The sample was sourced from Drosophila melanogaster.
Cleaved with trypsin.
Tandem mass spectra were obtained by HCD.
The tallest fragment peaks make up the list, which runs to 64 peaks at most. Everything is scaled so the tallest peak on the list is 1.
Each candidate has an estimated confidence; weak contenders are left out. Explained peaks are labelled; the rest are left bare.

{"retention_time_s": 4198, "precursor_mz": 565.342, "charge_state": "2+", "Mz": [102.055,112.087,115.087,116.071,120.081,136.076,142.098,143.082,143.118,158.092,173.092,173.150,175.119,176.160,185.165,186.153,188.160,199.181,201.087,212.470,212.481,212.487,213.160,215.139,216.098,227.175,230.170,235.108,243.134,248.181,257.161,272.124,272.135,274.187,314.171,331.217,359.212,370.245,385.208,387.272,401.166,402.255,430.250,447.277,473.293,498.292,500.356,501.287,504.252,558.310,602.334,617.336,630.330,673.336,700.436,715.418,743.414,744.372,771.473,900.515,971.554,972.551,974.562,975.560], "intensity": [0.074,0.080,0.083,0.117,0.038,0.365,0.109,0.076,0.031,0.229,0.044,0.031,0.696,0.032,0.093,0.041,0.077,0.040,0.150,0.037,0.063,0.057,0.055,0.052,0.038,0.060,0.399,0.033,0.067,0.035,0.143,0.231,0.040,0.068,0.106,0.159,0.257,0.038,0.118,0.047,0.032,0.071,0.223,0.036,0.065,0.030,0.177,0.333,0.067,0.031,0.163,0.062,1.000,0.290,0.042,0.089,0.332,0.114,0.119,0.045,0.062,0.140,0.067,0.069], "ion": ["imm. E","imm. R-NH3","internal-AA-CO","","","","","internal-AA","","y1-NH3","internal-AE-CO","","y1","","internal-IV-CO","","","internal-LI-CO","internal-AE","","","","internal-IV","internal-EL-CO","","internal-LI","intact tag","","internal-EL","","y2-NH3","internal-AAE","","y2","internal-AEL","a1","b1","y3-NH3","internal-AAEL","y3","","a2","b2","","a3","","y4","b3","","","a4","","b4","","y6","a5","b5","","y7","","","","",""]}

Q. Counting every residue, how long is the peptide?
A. 8 residues in total.

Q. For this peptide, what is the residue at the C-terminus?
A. Arginine, i.e. R.

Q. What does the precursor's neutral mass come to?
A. Multiplying (m/z − 1.00728) by 2 gives a neutral mass of 1128.669 Da.

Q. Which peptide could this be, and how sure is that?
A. (+229.16)-EAAELIVR
Match probability: 99%
Could also be: none

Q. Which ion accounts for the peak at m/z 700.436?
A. m/z 700.436: y6, the last 6 residues (AELIVR), charge 1+.

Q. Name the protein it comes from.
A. Phosphoglucomutase 1 (Pgm1, Q9VUY9), residues 68 to 75.